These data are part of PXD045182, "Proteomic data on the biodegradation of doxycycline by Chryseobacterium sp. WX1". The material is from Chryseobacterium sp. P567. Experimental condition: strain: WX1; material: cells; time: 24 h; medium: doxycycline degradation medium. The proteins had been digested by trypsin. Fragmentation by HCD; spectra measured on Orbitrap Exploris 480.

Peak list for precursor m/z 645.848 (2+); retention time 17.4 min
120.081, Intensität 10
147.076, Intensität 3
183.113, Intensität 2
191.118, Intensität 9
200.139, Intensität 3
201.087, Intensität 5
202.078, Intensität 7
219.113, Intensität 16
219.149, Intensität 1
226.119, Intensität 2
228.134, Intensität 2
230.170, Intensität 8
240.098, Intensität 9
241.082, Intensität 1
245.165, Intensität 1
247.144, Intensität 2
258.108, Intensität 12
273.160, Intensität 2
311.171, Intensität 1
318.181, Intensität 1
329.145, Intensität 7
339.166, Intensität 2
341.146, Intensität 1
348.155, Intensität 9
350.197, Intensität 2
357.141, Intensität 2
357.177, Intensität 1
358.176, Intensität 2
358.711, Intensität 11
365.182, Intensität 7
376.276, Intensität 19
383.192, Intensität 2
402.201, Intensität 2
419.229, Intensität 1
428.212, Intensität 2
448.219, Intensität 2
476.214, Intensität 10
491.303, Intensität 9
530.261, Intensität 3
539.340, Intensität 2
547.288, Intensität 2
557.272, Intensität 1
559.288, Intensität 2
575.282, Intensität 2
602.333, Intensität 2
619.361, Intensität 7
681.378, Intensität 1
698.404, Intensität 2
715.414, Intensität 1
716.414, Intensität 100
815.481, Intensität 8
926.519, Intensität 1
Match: FAEQVPQDK(+229.16)
Assignment confidence: firm, 99%
Modifications: a TMT 6/10/11-plex tag on K9
Elemental formula: C55[13C]4H92N13[15N]O18
Monoisotopic mass: 1289.6819 Da
Cleavages seen: 7 of 8
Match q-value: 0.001
Precursor neutral mass: 1289.681 Da
Residues whose order the peaks leave open: F1-A2
Peak labels:
- 376.28: y1+
- 491.30: y2+
- 619.36: y3+
- 716.41: y4+
- 358.71: y4++
- 815.48: y5+
- 219.11: b2+
- 348.16: b3+
- 476.21: b4+
- 575.28: b5+
- 602.33: y3-NH3+
- 698.40: y4-H2O+
- 350.20: y4-NH3++
- 926.52: y6-NH3+
- 557.27: b5-H2O+
- 191.12: a2+
- 448.22: a4+
- 547.29: a5+
- 200.14: int(QV-CO)
- 201.09: int(AE)
- 226.12: int(PQ)
- 228.13: int(QV)
- 240.10: int(EQ-H2O)
- 258.11: int(EQ)
- 329.15: int(AEQ)
- 339.17: int(EQV-H2O)
- 341.15: int(PQD)
- 357.18: int(EQV)
- 428.21: int(AEQV)
- 120.08: imm. F
- 230.17: intact tag